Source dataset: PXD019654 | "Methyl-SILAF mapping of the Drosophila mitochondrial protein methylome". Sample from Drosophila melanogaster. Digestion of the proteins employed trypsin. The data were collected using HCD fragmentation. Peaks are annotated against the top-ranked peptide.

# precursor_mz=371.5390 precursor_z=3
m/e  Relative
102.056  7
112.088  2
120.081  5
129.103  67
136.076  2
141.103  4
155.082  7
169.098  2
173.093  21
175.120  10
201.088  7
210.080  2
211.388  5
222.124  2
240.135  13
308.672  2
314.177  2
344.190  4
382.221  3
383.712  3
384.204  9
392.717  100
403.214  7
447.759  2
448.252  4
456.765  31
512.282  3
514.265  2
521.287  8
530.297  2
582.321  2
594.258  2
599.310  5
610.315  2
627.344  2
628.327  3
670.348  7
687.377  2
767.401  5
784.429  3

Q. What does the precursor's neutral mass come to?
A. In daltons, 1111.595, from (m/z − 1.00728) × 3.

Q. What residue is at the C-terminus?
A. Arginine (R).

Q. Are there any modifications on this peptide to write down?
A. No modification to report.

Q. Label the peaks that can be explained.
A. 175.120 = y1 +R, 403.214 = y3 +PM, 308.672 = y5 2+ +GR, 687.377 = y6 +A, 344.190 = y6 2+, 784.429 = y7 +P, 392.717 = y7 2+, 456.765 = y8 2+ +K, 521.287 = y9 2+ +E, 201.088 = b2 +AE, 599.310 = y5-NH3, 670.348 = y6-NH3, 767.401 = y7-NH3, 384.204 = y7-NH3 2+, 448.252 = y8-NH3 2+, 512.282 = y9-H2O 2+, 240.135 = b5-H2O 2+, 173.093 = a2, 141.103 = internal PA-CO, 169.098 = internal PA, 382.221 = internal PAGR, 610.315 = internal PAGRPM, 102.056 = immonium E, 112.088 = immonium R-NH3

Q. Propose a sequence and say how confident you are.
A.
  AEKPAGRPMR: firm

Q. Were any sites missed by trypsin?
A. Count: 0.

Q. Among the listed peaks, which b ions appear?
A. b2.

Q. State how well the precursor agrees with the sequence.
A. By calculation the m/z is 371.5380, which means an error of +2.8 ppm.